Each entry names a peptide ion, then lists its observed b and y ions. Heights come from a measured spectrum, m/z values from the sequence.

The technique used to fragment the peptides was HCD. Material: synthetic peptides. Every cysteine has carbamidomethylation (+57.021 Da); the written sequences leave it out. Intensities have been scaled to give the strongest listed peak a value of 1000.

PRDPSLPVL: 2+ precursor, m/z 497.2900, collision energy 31
mz 132.102 intensity 80 "y1"
mz 231.170 intensity 40 "y2"
mz 254.161 intensity 30 "b2"
mz 328.223 intensity 200 "y3"
mz 333.682 intensity 40 "b6²⁺"
mz 369.188 intensity 60 "b3"
mz 382.208 intensity 300 "b7²⁺"
mz 466.241 intensity 10 "b4"
mz 553.273 intensity 130 "b5"
mz 666.357 intensity 1000 "b6"
mz 862.478 intensity 130 "b8"

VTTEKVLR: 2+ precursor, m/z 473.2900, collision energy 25
mz 175.119 intensity 90 "y1"
mz 201.123 intensity 290 "b2"
mz 288.203 intensity 70 "y2"
mz 322.708 intensity 20 "y5²⁺"
mz 373.232 intensity 850 "y6²⁺"
mz 387.271 intensity 160 "y3"
mz 423.756 intensity 1000 "y7²⁺"
mz 431.214 intensity 20 "b4"
mz 515.366 intensity 250 "y4"
mz 644.409 intensity 260 "y5"
mz 658.377 intensity 20 "b6"
mz 745.457 intensity 810 "y6"
mz 771.461 intensity 30 "b7"
mz 846.504 intensity 140 "y7"

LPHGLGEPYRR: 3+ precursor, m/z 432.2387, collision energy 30
mz 175.119 intensity 116 "y1"
mz 211.144 intensity 47 "b2"
mz 296.172 intensity 372 "y4²⁺"
mz 348.203 intensity 23 "b3"
mz 389.204 intensity 58 "y6²⁺"
mz 405.224 intensity 12 "b4"
mz 445.746 intensity 81 "y7²⁺"
mz 474.257 intensity 1000 "y8²⁺"
mz 542.786 intensity 686 "y9²⁺"
mz 591.312 intensity 221 "y10²⁺"
mz 777.400 intensity 12 "y6"
mz 947.506 intensity 23 "y8"

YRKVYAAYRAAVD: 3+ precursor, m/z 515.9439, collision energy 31
mz 134.045 intensity 300 "y1"
mz 233.113 intensity 80 "y2"
mz 274.171 intensity 50 "b4²⁺"
mz 320.172 intensity 20 "b2"
mz 355.703 intensity 90 "b5²⁺"
mz 391.221 intensity 100 "b6²⁺"
mz 426.740 intensity 40 "b7²⁺"
mz 448.267 intensity 60 "b3"
mz 531.289 intensity 60 "y5"
mz 547.335 intensity 100 "b4"
mz 586.322 intensity 60 "b9²⁺"
mz 613.830 intensity 20 "y11²⁺"
mz 621.841 intensity 70 "b10²⁺"
mz 657.359 intensity 1000 "b11²⁺"
mz 694.352 intensity 230 "y6"
mz 706.893 intensity 470 "b12²⁺"
mz 710.398 intensity 50 "b5"
mz 765.389 intensity 320 "y7"
mz 781.436 intensity 30 "b6"
mz 836.426 intensity 200 "y8"
mz 852.473 intensity 20 "b7"
mz 999.489 intensity 40 "y9"

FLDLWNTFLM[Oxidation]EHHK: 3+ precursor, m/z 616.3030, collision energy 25
mz 147.113 intensity 10 "y1"
mz 261.160 intensity 180 "b2"
mz 284.172 intensity 20 "y2"
mz 376.187 intensity 120 "b3"
mz 489.271 intensity 10 "b4"
mz 529.758 intensity 10 "y8²⁺"
mz 550.273 intensity 10 "y4"
mz 586.779 intensity 60 "y9²⁺"
mz 679.819 intensity 220 "y10²⁺"
mz 697.309 intensity 20 "y5"
mz 736.361 intensity 120 "y11²⁺"
mz 793.875 intensity 1000 "y12²⁺"
mz 810.393 intensity 30 "y6"
mz 850.417 intensity 170 "y13²⁺"
mz 957.461 intensity 30 "y7"
mz 1058.509 intensity 20 "y8"
mz 1172.552 intensity 20 "y9"

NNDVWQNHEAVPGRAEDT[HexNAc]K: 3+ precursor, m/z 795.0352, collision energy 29
mz 147.113 intensity 20 "y1"
mz 229.093 intensity 210 "b2"
mz 344.120 intensity 370 "b3"
mz 443.188 intensity 180 "b4"
mz 451.240 intensity 30 "y2"
mz 966.933 intensity 1000 "b17²⁺"
mz 970.958 intensity 80 "y15²⁺"
mz 1008.428 intensity 80 "b8"
mz 1076.522 intensity 30 "y8"
mz 1137.471 intensity 80 "b9"
mz 1208.508 intensity 90 "b10"
mz 1307.576 intensity 400 "b11"

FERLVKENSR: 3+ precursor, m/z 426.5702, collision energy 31
mz 175.119 intensity 380 "y1"
mz 217.113 intensity 20 "b3²⁺"
mz 262.151 intensity 120 "y2"
mz 273.655 intensity 30 "b4²⁺"
mz 277.118 intensity 380 "b2"
mz 317.169 intensity 150 "y5²⁺"
mz 323.190 intensity 20 "b5²⁺"
mz 366.704 intensity 20 "y6²⁺"
mz 376.194 intensity 480 "y3"
mz 387.237 intensity 30 "b6²⁺"
mz 423.246 intensity 10 "y7²⁺"
mz 433.219 intensity 200 "b3"
mz 451.758 intensity 150 "b7²⁺"
mz 501.296 intensity 190 "y8²⁺"
mz 505.237 intensity 1000 "y4"
mz 508.780 intensity 20 "b8²⁺"
mz 546.303 intensity 330 "b4"
mz 565.817 intensity 420 "y9²⁺"
mz 633.331 intensity 1000 "y5"
mz 645.372 intensity 400 "b5"
mz 732.400 intensity 650 "y6"
mz 773.467 intensity 100 "b6"

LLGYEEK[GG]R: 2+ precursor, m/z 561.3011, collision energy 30
mz 175.119 intensity 40 "y1"
mz 227.175 intensity 180 "b2"
mz 284.197 intensity 60 "b3"
mz 417.257 intensity 70 "y2"
mz 419.706 intensity 60 "y5²⁺"
mz 448.217 intensity 70 "y6²⁺"
mz 504.759 intensity 120 "y7²⁺"
mz 546.299 intensity 90 "y3"
mz 675.342 intensity 200 "y4"
mz 838.405 intensity 110 "y5"
mz 895.427 intensity 1000 "y6"
mz 1008.511 intensity 100 "y7"

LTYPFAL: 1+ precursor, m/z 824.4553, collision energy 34
mz 132.102 intensity 20 "y1"
mz 203.139 intensity 40 "y2"
mz 215.139 intensity 40 "b2"
mz 350.207 intensity 100 "y3"
mz 447.260 intensity 1000 "y4"
mz 475.255 intensity 40 "b4"
mz 610.324 intensity 270 "y5"
mz 622.324 intensity 20 "b5"
mz 693.361 intensity 40 "b6"

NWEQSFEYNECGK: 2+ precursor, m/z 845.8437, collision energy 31
mz 147.113 intensity 110 "y1"
mz 204.134 intensity 260 "y2"
mz 301.130 intensity 1000 "b2"
mz 364.165 intensity 860 "y3"
mz 430.172 intensity 740 "b3"
mz 493.208 intensity 380 "y4"
mz 558.231 intensity 80 "b4"
mz 607.250 intensity 740 "y5"
mz 631.261 intensity 30 "y10²⁺"
mz 645.263 intensity 60 "b5"
mz 770.314 intensity 880 "y6"
mz 899.356 intensity 660 "y7"
mz 1046.425 intensity 590 "y8"
mz 1133.457 intensity 990 "y9"
mz 1261.515 intensity 500 "y10"
mz 1390.558 intensity 710 "y11"

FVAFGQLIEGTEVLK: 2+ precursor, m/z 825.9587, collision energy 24
mz 147.113 intensity 140 "y1"
mz 247.144 intensity 930 "b2"
mz 260.197 intensity 190 "y2"
mz 318.181 intensity 1000 "b3"
mz 359.265 intensity 100 "y3"
mz 465.250 intensity 190 "b4"
mz 488.308 intensity 100 "y4"
mz 522.271 intensity 80 "b5"
mz 565.327 intensity 30 "y10²⁺"
mz 589.356 intensity 70 "y5"
mz 593.838 intensity 40 "y11²⁺"
mz 646.377 intensity 520 "y6"
mz 650.330 intensity 200 "b6"
mz 667.372 intensity 210 "y12²⁺"
mz 702.890 intensity 480 "y13²⁺"
mz 752.424 intensity 50 "y14²⁺"
mz 763.414 intensity 290 "b7"
mz 775.420 intensity 830 "y7"
mz 876.498 intensity 160 "b8"
mz 888.504 intensity 900 "y8"
mz 1001.588 intensity 600 "y9"
mz 1005.540 intensity 80 "b9"
mz 1062.562 intensity 10 "b10"
mz 1129.646 intensity 220 "y10"
mz 1163.609 intensity 20 "b11"
mz 1186.668 intensity 890 "y11"
mz 1292.652 intensity 20 "b12"
mz 1333.736 intensity 460 "y12"
mz 1391.721 intensity 40 "b13"
mz 1404.773 intensity 500 "y13"
mz 1504.805 intensity 30 "b14"

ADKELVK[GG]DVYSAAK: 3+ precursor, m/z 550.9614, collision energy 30
mz 147.113 intensity 160 "y1"
mz 187.071 intensity 90 "b2"
mz 218.150 intensity 140 "y2"
mz 270.145 intensity 20 "y5²⁺"
mz 279.150 intensity 10 "b5²⁺"
mz 289.187 intensity 110 "y3"
mz 315.166 intensity 80 "b3"
mz 376.219 intensity 300 "y4"
mz 444.209 intensity 200 "b4"
mz 449.753 intensity 70 "b7²⁺"
mz 498.261 intensity 510 "y8²⁺"
mz 507.267 intensity 160 "b8²⁺"
mz 539.282 intensity 1000 "y5"
mz 547.796 intensity 210 "y9²⁺"
mz 556.801 intensity 30 "b9²⁺"
mz 557.293 intensity 450 "b5"
mz 604.338 intensity 40 "y10²⁺"
mz 638.351 intensity 530 "y6"
mz 656.361 intensity 540 "b6"
mz 668.859 intensity 20 "y11²⁺"
mz 681.849 intensity 10 "b11²⁺"
mz 732.906 intensity 180 "y12²⁺"
mz 753.378 intensity 910 "y7"
mz 790.420 intensity 150 "y13²⁺"
mz 898.499 intensity 50 "b7"
mz 995.516 intensity 170 "y8"
mz 1013.526 intensity 70 "b8"
mz 1094.584 intensity 20 "y9"
mz 1112.595 intensity 20 "b9"
mz 1207.668 intensity 20 "y10"